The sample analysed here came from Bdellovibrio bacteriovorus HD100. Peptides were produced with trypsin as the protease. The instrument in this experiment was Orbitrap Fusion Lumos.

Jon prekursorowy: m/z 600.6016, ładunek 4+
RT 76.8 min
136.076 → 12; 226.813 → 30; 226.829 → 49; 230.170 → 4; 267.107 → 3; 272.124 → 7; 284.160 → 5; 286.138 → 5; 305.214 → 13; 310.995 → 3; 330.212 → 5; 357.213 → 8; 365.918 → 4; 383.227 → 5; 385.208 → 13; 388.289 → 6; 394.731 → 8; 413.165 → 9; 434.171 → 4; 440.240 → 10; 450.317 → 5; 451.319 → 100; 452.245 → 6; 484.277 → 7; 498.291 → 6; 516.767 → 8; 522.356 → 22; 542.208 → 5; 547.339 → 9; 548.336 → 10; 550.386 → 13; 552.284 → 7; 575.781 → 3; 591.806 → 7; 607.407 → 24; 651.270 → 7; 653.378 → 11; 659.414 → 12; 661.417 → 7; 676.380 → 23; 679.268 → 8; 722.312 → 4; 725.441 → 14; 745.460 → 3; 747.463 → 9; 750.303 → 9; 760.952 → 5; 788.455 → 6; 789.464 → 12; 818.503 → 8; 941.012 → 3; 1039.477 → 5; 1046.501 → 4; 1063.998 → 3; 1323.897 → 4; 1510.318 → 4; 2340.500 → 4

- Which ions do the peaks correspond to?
  y1 +K[TMTpro] 451.319
y3 +SD 653.378
y5²⁺ +PE 440.240
b2 +[TMTpro]-LE 547.339
b3 +E 676.380
b4 +I 789.464
b7²⁺ +LK[TMTpro]D 725.441
b8²⁺ +A 760.952
y2-H2O 548.336
b6-NH3²⁺ 659.414
internal DAPE 413.165
internal LK[TMTpro]D 661.417
tag ion 305.214

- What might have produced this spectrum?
  [TMTpro]-LEEILK[TMTpro]DAPESDK[TMTpro]
Confidence: 0.99
Alternative assignments: -

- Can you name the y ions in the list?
  y1, y3 and y5.

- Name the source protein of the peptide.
  Uncharacterized protein (Bd0225, Q6MR73), residues 339 to 351.

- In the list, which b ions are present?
  b2, b3, b4, b7 and b8.